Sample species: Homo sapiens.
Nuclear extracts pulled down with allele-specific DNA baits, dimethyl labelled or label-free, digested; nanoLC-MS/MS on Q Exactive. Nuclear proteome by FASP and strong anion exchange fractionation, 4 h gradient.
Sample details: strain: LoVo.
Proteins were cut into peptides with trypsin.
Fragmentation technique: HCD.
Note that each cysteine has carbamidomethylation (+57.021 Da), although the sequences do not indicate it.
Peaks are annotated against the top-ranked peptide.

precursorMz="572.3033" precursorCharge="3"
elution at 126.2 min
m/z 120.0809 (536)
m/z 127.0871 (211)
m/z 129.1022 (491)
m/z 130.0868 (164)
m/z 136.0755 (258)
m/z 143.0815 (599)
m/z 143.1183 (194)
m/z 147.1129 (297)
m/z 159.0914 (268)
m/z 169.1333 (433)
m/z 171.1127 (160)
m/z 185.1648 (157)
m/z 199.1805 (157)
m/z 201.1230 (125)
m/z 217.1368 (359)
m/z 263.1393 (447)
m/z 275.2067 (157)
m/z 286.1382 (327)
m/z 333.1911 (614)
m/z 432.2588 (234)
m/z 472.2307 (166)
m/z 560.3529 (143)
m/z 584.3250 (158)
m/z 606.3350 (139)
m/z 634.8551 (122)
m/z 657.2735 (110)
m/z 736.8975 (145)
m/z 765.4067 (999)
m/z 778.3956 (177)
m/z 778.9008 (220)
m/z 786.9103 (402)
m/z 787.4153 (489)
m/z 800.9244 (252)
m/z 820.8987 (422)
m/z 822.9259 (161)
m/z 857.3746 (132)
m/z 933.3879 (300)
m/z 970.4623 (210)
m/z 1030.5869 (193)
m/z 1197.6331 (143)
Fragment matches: 147.11 y1 +K; 333.19 y2 +W; 432.26 y3 +V; 560.35 y4 +K; 1030.59 y8; 584.33 y9^2+ +H; 634.86 y10^2+ +T; 736.90 y12^2+ +GF; 765.41 y13^2+ +G; 800.92 y14^2+ +A; 129.10 y1-H2O; 130.09 y1-NH3; 120.08 imm(F); 159.09 imm(W)
Putative IDs:
- [+43.0058]-AAGGFTHDELLKVWK	confident, 99%
Modified residues: carbamylation on the N-terminus
Monoisotopic mass: 1713.8839 Da
Matched intensity: 41%
Source protein: Ribosomal RNA processing protein 1 homolog A (RRP1, P56182)
Organism: Homo sapiens
Stretches of unproven order: G4-F5, D8-L11